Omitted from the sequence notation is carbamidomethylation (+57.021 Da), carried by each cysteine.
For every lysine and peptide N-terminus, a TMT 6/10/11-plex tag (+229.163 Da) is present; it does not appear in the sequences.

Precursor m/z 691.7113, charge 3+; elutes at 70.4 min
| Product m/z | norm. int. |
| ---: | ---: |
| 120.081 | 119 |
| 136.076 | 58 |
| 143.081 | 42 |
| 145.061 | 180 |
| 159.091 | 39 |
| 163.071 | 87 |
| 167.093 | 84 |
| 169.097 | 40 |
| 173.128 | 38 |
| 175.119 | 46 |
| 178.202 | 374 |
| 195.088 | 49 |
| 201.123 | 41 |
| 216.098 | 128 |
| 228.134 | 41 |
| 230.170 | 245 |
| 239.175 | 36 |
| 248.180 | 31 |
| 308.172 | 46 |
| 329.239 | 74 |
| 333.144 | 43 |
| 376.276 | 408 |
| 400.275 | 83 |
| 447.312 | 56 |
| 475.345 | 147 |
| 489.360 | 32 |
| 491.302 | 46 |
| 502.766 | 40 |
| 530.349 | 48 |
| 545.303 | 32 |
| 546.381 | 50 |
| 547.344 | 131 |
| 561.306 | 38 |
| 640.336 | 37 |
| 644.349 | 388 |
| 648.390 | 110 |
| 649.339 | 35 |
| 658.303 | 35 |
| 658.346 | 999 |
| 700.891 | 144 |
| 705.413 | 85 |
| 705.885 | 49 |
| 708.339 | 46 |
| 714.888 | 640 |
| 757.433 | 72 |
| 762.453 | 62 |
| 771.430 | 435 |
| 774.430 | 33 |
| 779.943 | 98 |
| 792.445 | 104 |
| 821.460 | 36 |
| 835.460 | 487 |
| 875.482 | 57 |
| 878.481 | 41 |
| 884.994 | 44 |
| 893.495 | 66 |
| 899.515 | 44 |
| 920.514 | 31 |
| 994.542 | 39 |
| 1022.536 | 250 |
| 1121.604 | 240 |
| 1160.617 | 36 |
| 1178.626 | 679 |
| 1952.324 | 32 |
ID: VAFTGSTEVGHLIQVAAGS
Confidence in the match: very strong
Mods: only the fixed ones
Explained intensity: 69%
Bond coverage: 17 of 18
Source protein: Aldehyde dehydrogenase, mitochondrial (Aldh2, P47738)
Protein positions: 260-278
Observed mass: 2072.112 Da
Ions assigned: {"b11^2": 658.346, "b10": 1178.626, "b12^2": 714.888, "b14^2": 835.460, "b13^2": 771.430, "b8": 1022.536, "whole tag": 230.170, "b9": 1121.604, "y2-H2O": 145.061, "b3": 547.344, "y3-H2O": 216.098, "immonium F": 120.081, "b4": 648.390, "b6": 792.445, "y2": 163.071, "b5": 705.413, "int(GH-CO)": 167.093, "b2": 400.275, "b1": 329.239, "b7": 893.495, "b7-H2O": 875.482, "b12-H2O^2": 705.885, "int(GH)": 195.088, "int(GHL)": 308.172, "b15^2": 884.994, "int(AA)": 143.081, "y9-NH3": 878.481, "int(QV)": 228.134, "a8": 994.542, "b10-H2O": 1160.617, "b11-H2O^2": 649.339, "b6-H2O": 774.430, "b16^2": 920.514}

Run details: organism=Mus musculus. Conditions of this sample: run type: fraction series; material: liver; genotype: Hlcs floxed; time: 24 h fasted; tmt mix: eGFP-injected control and iCre-injected Hlcs liver knockout; fraction: 9. Protease for the digest: trypsin. Fragmentation was carried out by HCD, with Orbitrap Fusion Lumos as the instrument.